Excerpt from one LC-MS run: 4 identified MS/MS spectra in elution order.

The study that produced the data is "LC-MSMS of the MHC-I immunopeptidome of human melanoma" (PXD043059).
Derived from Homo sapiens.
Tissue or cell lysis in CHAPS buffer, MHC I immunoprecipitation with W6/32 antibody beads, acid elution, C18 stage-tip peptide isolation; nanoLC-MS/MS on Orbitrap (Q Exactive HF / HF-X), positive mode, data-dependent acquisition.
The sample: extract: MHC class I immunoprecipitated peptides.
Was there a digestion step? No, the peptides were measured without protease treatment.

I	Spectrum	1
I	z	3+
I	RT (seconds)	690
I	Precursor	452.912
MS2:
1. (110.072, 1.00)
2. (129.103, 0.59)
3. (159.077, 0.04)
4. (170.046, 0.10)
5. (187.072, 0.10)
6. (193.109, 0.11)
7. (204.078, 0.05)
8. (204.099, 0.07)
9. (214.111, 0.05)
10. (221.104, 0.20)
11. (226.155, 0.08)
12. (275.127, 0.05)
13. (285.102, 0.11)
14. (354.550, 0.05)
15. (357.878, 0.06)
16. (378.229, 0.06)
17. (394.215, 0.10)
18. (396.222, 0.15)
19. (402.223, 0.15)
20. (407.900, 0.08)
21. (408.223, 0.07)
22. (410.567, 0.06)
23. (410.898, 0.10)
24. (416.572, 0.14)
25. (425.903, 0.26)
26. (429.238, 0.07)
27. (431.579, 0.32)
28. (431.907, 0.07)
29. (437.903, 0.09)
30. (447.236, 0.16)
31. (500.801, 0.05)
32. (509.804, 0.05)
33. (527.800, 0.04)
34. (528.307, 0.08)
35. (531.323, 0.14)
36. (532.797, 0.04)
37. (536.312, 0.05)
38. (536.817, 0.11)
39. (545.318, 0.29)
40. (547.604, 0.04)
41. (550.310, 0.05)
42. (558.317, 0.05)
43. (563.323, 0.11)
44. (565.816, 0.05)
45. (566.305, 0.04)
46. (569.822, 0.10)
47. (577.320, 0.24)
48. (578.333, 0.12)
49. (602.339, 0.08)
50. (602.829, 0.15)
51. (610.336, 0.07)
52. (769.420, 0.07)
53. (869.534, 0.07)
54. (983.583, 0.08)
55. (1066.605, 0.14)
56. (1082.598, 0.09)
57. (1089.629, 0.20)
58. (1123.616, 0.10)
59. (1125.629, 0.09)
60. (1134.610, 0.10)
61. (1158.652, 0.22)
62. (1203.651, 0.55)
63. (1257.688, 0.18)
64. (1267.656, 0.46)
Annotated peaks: 204.10 [y2], 536.82 [y11++], 610.34 [y12++], 285.10 [b2], 1082.60 [b10], 577.32 [b11++], 187.07 [y2-NH3], 528.31 [y11-NH3++], 578.33 [y12-CH4SO++], 221.10 [b2-CH4SO], 532.80 [b10-H2O++], 1089.63 [b11-CH4SO], 431.58 [precursor-CH4SO+++], 447.24 [precursor-NH3+++], 110.07 [Imm-H]
Best candidate: HM[+15.9949]GIGKRKGTANA
Estimated probability: 85%
Explained intensity: 33%
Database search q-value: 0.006
Order not fixed by the main ion series: G3-T10, N12-A13

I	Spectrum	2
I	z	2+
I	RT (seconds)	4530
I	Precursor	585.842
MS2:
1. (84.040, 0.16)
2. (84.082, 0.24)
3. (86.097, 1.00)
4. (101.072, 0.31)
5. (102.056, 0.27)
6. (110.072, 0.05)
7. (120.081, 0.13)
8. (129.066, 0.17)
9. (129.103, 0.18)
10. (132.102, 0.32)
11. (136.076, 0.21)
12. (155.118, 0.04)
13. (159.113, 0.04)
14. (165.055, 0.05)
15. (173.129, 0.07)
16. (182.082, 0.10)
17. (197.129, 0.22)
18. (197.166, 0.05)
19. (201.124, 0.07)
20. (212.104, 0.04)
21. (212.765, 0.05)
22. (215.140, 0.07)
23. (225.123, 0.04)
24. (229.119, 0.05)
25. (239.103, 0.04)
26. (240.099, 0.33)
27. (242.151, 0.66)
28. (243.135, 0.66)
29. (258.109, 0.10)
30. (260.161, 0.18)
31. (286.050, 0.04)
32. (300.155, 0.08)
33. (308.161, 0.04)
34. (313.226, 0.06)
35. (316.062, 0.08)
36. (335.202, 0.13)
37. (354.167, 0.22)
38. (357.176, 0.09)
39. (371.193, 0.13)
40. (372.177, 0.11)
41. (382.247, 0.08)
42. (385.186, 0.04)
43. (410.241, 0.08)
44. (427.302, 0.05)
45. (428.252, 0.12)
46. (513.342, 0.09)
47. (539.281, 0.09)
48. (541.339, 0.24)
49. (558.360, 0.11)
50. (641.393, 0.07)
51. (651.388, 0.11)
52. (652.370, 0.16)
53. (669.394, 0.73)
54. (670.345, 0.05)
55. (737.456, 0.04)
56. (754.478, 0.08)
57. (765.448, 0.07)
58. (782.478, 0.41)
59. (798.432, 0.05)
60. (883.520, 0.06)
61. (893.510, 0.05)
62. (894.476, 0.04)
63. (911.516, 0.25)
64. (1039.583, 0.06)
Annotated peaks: 132.10 [y1], 260.16 [y2], 313.23 [b3], 428.25 [b4], 541.34 [b5], 669.39 [b6], 335.20 [b6++], 782.48 [b7], 911.52 [b8], 1039.58 [b9], 242.15 [y2-H2O], 243.14 [y2-NH3], 371.19 [y3-H2O], 372.18 [y3-NH3], 410.24 [b4-H2O], 651.39 [b6-H2O], 652.37 [b6-NH3], 765.45 [b7-NH3], 893.51 [b8-H2O], 513.34 [a5], 201.12 [internal DI-CO], 229.12 [internal DI], 240.10 [internal EQ-H2O], 258.11 [internal EQ], 300.16 [internal LAD], 357.18 [internal DIQ], 84.08 [Imm-K-NH3], 86.10 [Imm-L/I], 101.07 [Imm-Q], 102.06 [Imm-E]
Best candidate: KLADIQIEQL
Estimated probability: 98%
Explained intensity: 71%
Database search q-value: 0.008
Order not fixed by the main ion series: K1-A3

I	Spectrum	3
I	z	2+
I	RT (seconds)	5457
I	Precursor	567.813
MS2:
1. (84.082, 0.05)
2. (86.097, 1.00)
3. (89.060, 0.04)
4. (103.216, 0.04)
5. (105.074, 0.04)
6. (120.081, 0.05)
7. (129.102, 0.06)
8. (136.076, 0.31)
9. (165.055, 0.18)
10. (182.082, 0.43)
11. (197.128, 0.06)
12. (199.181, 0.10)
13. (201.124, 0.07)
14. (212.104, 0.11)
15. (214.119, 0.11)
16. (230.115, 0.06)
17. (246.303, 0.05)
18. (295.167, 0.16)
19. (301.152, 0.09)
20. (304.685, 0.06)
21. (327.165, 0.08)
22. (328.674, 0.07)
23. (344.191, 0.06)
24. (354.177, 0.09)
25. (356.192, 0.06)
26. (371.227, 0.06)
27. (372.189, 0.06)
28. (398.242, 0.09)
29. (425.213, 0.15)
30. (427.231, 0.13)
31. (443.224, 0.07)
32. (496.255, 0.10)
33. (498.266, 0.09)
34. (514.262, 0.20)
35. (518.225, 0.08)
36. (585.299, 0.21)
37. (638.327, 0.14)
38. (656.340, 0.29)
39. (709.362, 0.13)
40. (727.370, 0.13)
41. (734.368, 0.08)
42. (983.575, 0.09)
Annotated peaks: 182.08 [y1], 295.17 [y2], 230.12 [b3], 301.15 [b4], 372.19 [b5], 443.22 [b6], 514.26 [b7], 585.30 [b8], 656.34 [b9], 727.37 [b10], 212.10 [b3-H2O], 354.18 [b5-H2O], 425.21 [b6-H2O], 496.26 [b7-H2O], 638.33 [b9-H2O], 709.36 [b10-H2O], 344.19 [a5], 214.12 [internal AAA], 86.10 [Imm-L/I], 136.08 [Imm-Y]
Best candidate: ASAAAAAAAALLY
Estimated probability: 99%
Explained intensity: 71%
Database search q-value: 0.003
Order not fixed by the main ion series: A1-A3

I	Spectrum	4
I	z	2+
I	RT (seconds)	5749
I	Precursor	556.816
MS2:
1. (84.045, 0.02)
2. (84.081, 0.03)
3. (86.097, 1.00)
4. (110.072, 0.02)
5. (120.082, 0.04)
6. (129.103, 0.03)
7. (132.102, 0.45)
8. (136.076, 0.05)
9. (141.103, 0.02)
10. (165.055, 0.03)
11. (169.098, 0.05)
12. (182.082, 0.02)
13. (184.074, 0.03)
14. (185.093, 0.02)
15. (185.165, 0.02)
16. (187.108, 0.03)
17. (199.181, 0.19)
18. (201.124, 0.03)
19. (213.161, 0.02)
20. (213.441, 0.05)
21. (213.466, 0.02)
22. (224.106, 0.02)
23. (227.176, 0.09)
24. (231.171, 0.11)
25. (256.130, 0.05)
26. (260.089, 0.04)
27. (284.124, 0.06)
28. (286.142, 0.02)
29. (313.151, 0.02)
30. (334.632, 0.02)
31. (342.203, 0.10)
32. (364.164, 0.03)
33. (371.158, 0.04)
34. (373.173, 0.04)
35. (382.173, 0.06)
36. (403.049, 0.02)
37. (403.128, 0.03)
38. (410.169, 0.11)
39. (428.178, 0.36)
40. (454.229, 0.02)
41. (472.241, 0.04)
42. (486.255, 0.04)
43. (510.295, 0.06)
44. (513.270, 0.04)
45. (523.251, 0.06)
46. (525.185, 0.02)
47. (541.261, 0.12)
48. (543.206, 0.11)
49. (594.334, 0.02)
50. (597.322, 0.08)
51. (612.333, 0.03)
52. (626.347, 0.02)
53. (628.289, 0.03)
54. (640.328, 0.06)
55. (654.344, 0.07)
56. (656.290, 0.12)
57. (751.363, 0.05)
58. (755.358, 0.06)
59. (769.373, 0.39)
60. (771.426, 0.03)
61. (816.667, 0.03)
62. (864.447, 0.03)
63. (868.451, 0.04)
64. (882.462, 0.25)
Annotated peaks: 132.10 [y1], 231.17 [y2], 771.43 [y8], 227.18 [b2], 342.20 [b3], 510.30 [b5], 597.32 [b6], 654.34 [b7], 769.37 [b8], 882.46 [b9], 213.16 [y2-H2O], 868.45 [y9-H2O], 751.36 [b8-H2O], 864.45 [b9-H2O], 199.18 [a2], 141.10 [internal PA-CO], 169.10 [internal PA], 256.13 [internal PAS], 260.09 [internal SGD], 284.12 [internal DPA], 286.14 [internal GDL], 313.15 [internal PASG], 371.16 [internal DPAS], 373.17 [internal SGDL], 428.18 [internal PASGD], 541.26 [internal PASGDL], 86.10 [Imm-L/I]
Best candidate: LLDPASGDLVI
Estimated probability: 98%
Explained intensity: 73%
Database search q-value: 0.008
Order not fixed by the main ion series: P4-A5